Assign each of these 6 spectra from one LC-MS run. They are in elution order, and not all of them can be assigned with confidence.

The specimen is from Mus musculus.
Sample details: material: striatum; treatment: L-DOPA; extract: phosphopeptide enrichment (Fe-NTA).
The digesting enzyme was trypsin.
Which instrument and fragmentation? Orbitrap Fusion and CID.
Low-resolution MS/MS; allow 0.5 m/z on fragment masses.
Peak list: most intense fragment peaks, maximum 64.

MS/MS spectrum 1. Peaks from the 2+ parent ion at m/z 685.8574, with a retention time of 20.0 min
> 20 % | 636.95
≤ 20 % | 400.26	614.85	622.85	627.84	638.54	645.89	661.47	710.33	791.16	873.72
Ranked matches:
* (tmt)-TS(ph)PDREK(tmt), probability 75%
* (tmt)-T(ph)SPDREK(tmt), probability 15%
The doubt is over which residue is modified.
Protein: Arginine/serine-rich coiled-coil protein 2 (Rsrc2, S4R2L4); Protein's organism: Mus musculus
Ions assigned for the leading candidate:
400.26 → b2-98
636.95 → precursor-98^2
661.47 → y3
710.33 → b4

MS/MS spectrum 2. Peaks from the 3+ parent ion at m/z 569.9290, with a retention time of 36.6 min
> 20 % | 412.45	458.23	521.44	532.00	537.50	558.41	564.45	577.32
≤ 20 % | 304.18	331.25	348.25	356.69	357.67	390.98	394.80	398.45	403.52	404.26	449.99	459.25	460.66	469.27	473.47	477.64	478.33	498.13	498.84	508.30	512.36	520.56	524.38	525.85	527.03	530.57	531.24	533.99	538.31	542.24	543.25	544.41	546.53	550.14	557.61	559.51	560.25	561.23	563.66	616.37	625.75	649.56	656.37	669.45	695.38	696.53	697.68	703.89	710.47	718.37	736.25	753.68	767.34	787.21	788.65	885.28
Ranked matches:
* (tmt)-TINHQMES(ph)PGER, probability 99%
PTMs: a TMT 6/10/11-plex tag on the N-terminus and phosphorylation on S8; Matched intensity: 41%; Cleavages seen: 7 of 11; Protein: LIM and calponin homology domains-containing protein 1 (Limch1, Q3UH68); Protein's organism: Mus musculus; Stretches of unproven order: I2-N3, M6-E7, P9-G10, E11-R12
Ions assigned:
304.18 → y2
331.25 → b1
412.45 → b5^2
458.23 → y4
537.50 → precursor-98^3
542.24 → b7^2
558.41 → b3
559.51 → b3 13C
656.37 → y6-98
695.38 → b4
696.53 → b4 13C
718.37 → b11-98^2
885.28 → y7

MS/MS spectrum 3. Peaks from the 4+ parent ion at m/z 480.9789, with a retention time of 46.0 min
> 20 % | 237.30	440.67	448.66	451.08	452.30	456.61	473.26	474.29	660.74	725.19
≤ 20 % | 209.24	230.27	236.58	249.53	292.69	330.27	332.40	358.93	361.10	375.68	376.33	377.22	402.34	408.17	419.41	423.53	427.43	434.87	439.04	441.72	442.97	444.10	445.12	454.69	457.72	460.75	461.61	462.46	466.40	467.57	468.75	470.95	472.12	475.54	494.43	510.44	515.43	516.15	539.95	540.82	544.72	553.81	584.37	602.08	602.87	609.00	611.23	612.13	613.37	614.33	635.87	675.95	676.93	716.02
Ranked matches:
* (tmt)-MHDS(ph)HLSSDEPK(tmt), probability 55%
* (tmt)-MHDSHLS(ph)SDEPK(tmt), probability 35%
* (tmt)-MHDSHLSS(ph)DEPK(tmt), probability 10%
The doubt is over which residue is modified.
Protein: Excitatory amino acid transporter 2 (Slc1a2, P43006); Protein's organism: Mus musculus
Ions assigned for the leading candidate:
237.30 → y2^2
376.33 → y1
377.22 → y1 13C
408.17 → b9-98^3
440.67 → b9^3
451.08 → b10-98^3
456.61 → precursor-98^4
473.26 → y2
510.44 → b7-98^2
602.87 → b8^2
611.23 → b9-98^2
660.74 → b9^2
675.95 → b10-98^2
725.19 → b10^2

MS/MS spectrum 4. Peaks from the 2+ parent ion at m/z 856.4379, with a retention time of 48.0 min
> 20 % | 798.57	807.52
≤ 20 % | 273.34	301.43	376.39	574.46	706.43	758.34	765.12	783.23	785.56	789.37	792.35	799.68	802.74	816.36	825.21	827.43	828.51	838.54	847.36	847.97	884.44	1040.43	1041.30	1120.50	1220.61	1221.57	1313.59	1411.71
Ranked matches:
* (tmt)-APSQAAESS(ph)PTK(tmt), probability 75%
* (tmt)-APSQAAES(ph)SPTK(tmt), probability 10%
The doubt is over which residue is modified.
Protein: RalBP1-associated Eps domain-containing protein 2 (Reps2, Q80XA6); Protein's organism: Mus musculus
Ions assigned for the leading candidate:
301.43 → b1
376.39 → y1
574.46 → y3
807.52 → precursor-98^2
847.36 → precursor-18^2
1040.43 → b9-98
1041.30 → b9-98 13C
1411.71 → y11

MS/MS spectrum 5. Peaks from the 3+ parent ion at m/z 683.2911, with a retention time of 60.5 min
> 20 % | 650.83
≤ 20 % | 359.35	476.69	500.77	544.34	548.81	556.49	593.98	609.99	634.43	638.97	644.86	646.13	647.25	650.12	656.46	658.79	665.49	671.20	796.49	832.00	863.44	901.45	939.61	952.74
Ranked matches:
* (tmt)-EQMMNHSMSSGSGS(ph)LR, probability 45%
* (tmt)-EQMMNHSMSSGS(ph)GSLR, probability 30%
* (tmt)-EQMMNHSMSS(ph)GSGSLR, probability 10%
* (tmt)-EQMMNHSMS(ph)SGSGSLR, probability 10%
The doubt is over which residue is modified.
Protein: Disks large homolog 2 (Dlg2, Q91XM9); Protein's organism: Mus musculus
Ions assigned for the leading candidate:
650.83 → precursor-98^3
656.46 → y6
796.49 → y15-98^2
832.00 → b14-98^2

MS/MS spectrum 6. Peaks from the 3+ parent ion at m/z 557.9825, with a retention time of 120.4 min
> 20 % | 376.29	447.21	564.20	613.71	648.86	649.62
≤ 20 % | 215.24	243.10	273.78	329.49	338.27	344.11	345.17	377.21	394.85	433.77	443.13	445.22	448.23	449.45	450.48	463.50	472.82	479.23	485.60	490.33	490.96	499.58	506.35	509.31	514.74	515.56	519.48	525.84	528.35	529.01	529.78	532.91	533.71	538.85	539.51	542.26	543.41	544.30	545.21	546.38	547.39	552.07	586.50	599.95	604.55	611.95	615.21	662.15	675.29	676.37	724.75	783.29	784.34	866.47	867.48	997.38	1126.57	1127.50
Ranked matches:
* (tmt)-TSS(ph)VVTLEVAK(tmt), probability 45%
* (tmt)-TS(ph)SVVTLEVAK(tmt), probability 30%
* (tmt)-T(ph)SSVVTLEVAK(tmt), probability 15%
The doubt is over which residue is modified.
Protein: Afadin (Afdn, Q9QZQ1); Protein's organism: Mus musculus
Ions assigned for the leading candidate:
376.29 → y1
377.21 → y1 13C
447.21 → y2
448.23 → y2 13C
490.33 → b7-18^2
514.74 → b8-98^2
528.35 → y3-18
546.38 → y3
547.39 → y3 13C
564.20 → b9-98^2 or b8^2
599.95 → b10-98^2
613.71 → b9^2
648.86 → b10^2
675.29 → y4
783.29 → b5
866.47 → b6-18
867.48 → b6-18 13C
1126.57 → b8